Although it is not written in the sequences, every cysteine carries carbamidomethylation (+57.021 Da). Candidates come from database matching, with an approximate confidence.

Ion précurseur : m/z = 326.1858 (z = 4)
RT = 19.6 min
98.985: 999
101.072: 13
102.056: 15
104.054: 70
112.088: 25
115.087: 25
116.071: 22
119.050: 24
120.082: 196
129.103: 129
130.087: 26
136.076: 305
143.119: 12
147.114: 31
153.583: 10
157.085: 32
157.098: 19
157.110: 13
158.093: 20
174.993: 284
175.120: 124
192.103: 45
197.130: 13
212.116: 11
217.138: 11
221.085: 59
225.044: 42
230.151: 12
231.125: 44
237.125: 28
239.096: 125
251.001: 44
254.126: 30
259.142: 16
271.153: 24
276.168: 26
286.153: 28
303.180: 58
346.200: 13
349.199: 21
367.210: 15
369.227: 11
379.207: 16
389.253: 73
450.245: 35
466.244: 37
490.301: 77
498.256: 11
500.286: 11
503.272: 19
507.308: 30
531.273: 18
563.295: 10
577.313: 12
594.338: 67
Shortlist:
1) TKHMLPSGFRK 85%
Formula: C58H96N18O14S
Mass error: +5.1 ppm
Share of listed intensity explained: 19%
Cleavages seen: 7 of 10
Source protein: Large ribosomal subunit protein eL32 (Rpl32, P62911)
Position in protein: 66-76
Stretches of unproven order: T1-K2, G8-R10
Annotation: 104.054 = M immonium, 112.088 = R-17 immonium, 120.082 = F immonium, 129.103 = y1-18, 130.087 = y1-17, 147.114 = y1, 230.151 = b2, 346.200 = y6^2, 349.199 = b3-18, 367.210 = b3, 498.256 = b4, 507.308 = y4, 577.313 = y5-17, 594.338 = y5

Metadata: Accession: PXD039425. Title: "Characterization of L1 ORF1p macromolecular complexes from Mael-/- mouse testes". The sample was sourced from Mus musculus. The digest was prepared with trypsin. The peptide ions were fragmented by HCD; the mass spectrometer was Q Exactive.